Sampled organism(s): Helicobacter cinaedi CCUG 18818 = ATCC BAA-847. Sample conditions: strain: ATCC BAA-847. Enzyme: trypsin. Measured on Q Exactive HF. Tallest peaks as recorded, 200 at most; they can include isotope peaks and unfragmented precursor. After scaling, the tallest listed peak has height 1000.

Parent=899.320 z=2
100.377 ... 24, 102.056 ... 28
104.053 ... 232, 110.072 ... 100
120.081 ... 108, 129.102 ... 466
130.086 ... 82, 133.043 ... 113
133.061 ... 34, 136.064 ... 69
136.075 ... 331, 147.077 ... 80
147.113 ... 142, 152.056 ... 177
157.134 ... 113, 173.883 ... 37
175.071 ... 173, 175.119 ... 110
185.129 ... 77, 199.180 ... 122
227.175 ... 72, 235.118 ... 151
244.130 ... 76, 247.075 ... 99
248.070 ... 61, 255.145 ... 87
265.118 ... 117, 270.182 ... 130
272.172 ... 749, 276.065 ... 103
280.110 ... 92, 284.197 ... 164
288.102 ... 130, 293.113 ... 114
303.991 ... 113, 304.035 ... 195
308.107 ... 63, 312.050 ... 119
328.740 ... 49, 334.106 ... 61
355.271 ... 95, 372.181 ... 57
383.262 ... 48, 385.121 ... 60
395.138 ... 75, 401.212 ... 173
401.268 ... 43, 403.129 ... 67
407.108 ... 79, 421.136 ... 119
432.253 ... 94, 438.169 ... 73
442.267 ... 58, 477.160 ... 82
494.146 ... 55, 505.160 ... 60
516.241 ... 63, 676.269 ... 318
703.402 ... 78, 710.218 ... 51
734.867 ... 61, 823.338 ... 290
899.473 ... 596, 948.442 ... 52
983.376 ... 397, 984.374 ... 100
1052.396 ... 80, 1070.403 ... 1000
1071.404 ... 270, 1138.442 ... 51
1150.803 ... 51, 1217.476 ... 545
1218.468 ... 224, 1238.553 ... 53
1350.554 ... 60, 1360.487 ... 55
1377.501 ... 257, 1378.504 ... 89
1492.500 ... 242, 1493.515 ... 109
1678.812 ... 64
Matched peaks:
* 102.056 = immonium E
* 104.053 = immonium M
* 120.081 = immonium F
* 133.043 = immonium C(cam)
* 147.077 = a2
* 175.071 = b2
* 175.119 = y1
* 247.075 = int. MD
* 248.070 = int. SC[+57.0215]
* 255.145 = y2-17
* 272.172 = y2
* 276.065 = int. DC[+57.0215]
* 280.110 = int. C[+57.0215]F-28
* 288.102 = b3-18
* 308.107 = int. C[+57.0215]F
* 334.106 = int. SMD
* 395.138 = int. C[+57.0215]FS
* 401.212 = y3
* 403.129 = b4-18
* 407.108 = int. MDC[+57.0215]
* 421.136 = b4
* 516.241 = y4
* 676.269 = y5
* 710.218 = b6-18
* 823.338 = y6
* 983.376 = y7
* 984.374 = y7+i
* 1052.396 = y8-18
* 1070.403 = y8
* 1071.404 = y8+i
* 1217.476 = y9
* 1360.487 = y10-17
* 1377.501 = y10
* 1378.504 = y10+i
Top hit: SSMDC[+57.0215]FSC[+57.0215]FC[+57.0215]DEPR - 0.99
Formula: C71H104N20O27S4; Calculated monoisotopic mass: 1796.6263 Da; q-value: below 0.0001; Protein match: Alanine racemase (alr, A0AAI8MM33); Species: Helicobacter cinaedi